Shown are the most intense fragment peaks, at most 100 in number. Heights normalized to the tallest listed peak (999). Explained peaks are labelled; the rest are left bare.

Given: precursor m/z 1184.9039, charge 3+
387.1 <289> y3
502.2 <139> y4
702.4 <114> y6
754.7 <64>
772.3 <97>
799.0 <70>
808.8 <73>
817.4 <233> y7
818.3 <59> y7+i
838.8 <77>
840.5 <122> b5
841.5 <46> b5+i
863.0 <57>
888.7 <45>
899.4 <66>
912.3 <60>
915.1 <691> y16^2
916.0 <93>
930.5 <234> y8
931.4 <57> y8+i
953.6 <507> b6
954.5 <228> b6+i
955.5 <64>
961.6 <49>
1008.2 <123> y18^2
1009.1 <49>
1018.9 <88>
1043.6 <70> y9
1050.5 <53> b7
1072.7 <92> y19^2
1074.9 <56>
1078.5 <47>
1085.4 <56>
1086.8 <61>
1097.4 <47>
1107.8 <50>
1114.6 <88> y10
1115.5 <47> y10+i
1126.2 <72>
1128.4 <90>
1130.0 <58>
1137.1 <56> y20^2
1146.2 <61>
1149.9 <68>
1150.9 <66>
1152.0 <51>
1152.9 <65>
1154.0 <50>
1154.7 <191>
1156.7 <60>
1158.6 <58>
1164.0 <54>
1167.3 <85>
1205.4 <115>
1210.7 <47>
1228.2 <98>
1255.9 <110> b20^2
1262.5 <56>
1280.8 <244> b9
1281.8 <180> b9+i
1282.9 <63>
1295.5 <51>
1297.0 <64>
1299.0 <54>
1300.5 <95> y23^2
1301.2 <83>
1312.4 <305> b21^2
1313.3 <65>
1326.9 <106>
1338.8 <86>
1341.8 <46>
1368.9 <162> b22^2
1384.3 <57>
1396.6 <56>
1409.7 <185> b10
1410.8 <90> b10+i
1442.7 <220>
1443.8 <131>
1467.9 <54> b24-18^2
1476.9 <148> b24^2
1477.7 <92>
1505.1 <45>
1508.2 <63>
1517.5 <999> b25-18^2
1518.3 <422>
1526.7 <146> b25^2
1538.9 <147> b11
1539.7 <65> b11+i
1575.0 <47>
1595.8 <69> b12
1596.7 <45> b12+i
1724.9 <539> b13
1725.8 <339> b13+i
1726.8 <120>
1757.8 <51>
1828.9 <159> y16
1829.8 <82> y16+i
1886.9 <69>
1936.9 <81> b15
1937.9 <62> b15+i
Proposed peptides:
  (tmtpro)-SLGYDLPMVEEGEPDPEFEAILDTVDPN(deam)R (0.95)
Modified residues: a TMTpro tag on the N-terminus and deamidation on N28
Theoretical neutral mass: 3551.6826 Da
Explained intensity: 62%
Bond coverage: 17 of 28
Source protein: Spectrin alpha chain, non-erythrocytic 1 (SPTAN1, Q13813)
Organism: Homo sapiens
Order not fixed by the main ion series: S1-D5, M8-V9, P14-D15, P16-E19, P27-R29

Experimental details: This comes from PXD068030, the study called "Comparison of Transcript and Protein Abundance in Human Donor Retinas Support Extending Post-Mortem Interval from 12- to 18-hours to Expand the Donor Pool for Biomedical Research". Sample from Homo sapiens. The sample: material: retina (macular punch inferior to fovea); mixed in multiplex: post-mortem interval 12 h and 18 h, 7 donors; fraction: high pH fraction 20% acetonitrile. Cleavage enzyme: trypsin. The instrument in this experiment was Orbitrap Eclipse; ions were fragmented by CID. The fragment scans are low resolution (about ±0.5 m/z).